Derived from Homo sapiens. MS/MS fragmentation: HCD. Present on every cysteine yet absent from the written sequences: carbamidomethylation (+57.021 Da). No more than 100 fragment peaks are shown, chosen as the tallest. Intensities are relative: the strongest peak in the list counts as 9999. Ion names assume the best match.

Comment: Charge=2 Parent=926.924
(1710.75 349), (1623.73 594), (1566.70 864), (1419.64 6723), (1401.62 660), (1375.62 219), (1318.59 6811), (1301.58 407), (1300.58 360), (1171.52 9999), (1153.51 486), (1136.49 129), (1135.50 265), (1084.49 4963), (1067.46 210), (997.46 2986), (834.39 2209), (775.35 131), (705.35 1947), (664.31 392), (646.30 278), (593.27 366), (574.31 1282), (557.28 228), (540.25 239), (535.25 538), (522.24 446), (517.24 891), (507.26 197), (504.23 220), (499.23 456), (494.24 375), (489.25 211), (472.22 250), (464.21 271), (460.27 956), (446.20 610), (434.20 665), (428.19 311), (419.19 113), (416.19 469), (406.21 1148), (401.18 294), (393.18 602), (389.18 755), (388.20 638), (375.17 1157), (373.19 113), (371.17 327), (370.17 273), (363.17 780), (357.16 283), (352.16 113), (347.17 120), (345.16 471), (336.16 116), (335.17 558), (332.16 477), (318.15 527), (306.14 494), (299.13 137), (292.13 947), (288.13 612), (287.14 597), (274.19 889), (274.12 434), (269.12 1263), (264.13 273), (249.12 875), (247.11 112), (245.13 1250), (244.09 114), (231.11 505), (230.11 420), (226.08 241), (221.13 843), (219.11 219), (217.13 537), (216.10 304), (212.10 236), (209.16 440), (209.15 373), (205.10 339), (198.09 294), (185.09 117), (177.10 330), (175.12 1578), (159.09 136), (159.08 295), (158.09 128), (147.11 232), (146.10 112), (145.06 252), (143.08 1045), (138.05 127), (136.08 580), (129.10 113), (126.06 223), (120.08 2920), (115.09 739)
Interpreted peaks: 175.12: y1 +R; 274.19: y2 +V; 460.27: y3 +W; 574.31: y4 +N; 705.35: y5 +M; 834.39: y6 +E; 997.46: y7 +Y; 1084.49: y8 +S; 1171.52: y9 +S; 1318.59: y10 +F; 1419.64: y11 +T; 1566.70: y12 +F; 1623.73: y13 +G; 1710.75: y14 +S; 143.08: b2 +AA; 230.11: b3 +S; 287.14: b4 +G; 434.20: b5 +F; 535.25: b6 +T; 158.09: y1-NH3; 557.28: y4-NH3; 1067.46: y8-NH3; 1153.51: y9-H2O; 1300.58: y10-H2O; 1401.62: y11-H2O; 212.10: b3-H2O; 269.12: b4-H2O; 416.19: b5-H2O; 517.24: b6-H2O; 664.31: b7-H2O; 115.09: a2; 406.21: a5; 507.26: a6; 145.06: SG internal; 159.08: AS internal; 177.10: GF-CO internal; 198.09: ASG-H2O internal; 205.10: GF internal; 216.10: ASG internal; 221.13: FT-CO internal; 231.11: FT-H2O internal; 249.12: FT internal; 274.12: SGF-H2O internal; 288.13: GFT-H2O internal; 292.13: SGF internal; 306.14: GFT internal; 318.15: TFS-H2O internal; 336.16: TFS internal; 363.17: ASGF internal; 393.18: SGFT internal; 120.08: imm. F; 136.08: imm. Y; 159.09: imm. W; 1301.58: y10-H2O iso1
Hits:
1. AASGFTFSSYEMNWVR: 0.99
Modified residues: none
Molecular formula: C84H117N21O25S
Calculated monoisotopic mass: 1851.8250 Da
Explained intensity: 81%
Bond coverage: 14 of 15
From protein: Immunoglobulin heavy variable 3-48 (IGHV3-48, P01763)
Residues: 42-57
Taxon: Homo sapiens
Neutral mass: 1851.833 Da
Order taken from the database: none